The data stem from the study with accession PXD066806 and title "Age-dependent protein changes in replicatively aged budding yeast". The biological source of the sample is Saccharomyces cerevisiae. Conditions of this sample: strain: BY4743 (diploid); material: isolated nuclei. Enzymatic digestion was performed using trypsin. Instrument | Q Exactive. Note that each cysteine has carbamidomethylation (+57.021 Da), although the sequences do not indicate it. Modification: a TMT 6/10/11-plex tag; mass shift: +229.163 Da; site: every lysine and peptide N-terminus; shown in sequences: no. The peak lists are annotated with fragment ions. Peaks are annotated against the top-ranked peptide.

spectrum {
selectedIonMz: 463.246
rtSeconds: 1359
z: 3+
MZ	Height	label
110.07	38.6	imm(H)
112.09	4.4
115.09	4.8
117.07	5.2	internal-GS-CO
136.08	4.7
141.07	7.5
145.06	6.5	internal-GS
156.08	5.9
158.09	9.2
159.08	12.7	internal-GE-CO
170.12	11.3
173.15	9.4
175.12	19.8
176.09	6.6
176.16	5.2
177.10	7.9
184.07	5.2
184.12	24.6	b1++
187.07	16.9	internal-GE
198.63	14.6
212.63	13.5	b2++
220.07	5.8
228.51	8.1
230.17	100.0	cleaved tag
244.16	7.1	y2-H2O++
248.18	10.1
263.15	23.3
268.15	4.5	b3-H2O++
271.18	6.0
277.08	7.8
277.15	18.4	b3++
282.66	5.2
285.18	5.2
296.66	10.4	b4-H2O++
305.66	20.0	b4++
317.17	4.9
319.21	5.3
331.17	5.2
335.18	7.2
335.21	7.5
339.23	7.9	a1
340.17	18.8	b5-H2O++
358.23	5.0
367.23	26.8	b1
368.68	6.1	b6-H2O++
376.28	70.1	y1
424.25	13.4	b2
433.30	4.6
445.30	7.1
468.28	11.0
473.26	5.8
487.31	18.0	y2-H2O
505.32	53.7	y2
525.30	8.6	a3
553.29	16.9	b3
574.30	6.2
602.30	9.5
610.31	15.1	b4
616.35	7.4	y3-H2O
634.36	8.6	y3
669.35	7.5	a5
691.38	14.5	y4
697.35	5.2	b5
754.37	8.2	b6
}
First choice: HGEGSGEEK
Match probability: 0.99
Mods: only the fixed ones | Chemical formula: C52[13C]8H96N14[15N]2O21 | Bonds covered: 8 of 8 | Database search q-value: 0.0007 | Precursor neutral mass: 1386.716 Da